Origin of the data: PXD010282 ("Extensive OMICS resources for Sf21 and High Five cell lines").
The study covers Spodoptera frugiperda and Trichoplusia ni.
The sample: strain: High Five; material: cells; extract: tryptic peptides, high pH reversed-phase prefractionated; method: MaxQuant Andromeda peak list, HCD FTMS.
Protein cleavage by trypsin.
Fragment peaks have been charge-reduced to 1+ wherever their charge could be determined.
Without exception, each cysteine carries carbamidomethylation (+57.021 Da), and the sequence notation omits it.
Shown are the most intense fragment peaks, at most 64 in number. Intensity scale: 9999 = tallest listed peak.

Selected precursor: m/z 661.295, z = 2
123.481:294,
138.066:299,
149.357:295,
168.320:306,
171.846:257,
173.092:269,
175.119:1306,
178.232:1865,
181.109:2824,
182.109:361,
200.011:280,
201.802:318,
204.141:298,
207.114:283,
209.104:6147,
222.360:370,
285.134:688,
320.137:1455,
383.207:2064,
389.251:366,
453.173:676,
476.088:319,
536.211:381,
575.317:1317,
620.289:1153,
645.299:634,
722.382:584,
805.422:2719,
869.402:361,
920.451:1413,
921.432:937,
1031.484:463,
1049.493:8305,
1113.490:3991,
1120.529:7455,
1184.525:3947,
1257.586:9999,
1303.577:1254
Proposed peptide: HAEDM(+15.99)FGELTR (99%)
Modified residues: oxidation on M5; Molecular formula: C55H84N16O20S; Calculated monoisotopic mass: 1320.5769 Da; Share of listed intensity explained: 65%; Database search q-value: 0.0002; Residues whose order the peaks leave open: E3-D4, G7-E8, L9-T10
Peak assignments: 175.119 y1; 181.109 a2; 209.104 b2; 320.137 b3-H2O; 389.251 y3; 453.173 b4; 536.211 b5-CH4SO; 575.317 y5; 722.382 y6; 805.422 y7-CH4SO; 920.451 y8-CH4SO; 1049.493 y9-CH4SO; 1113.490 y9; 1120.529 y10-CH4SO; 1184.525 y10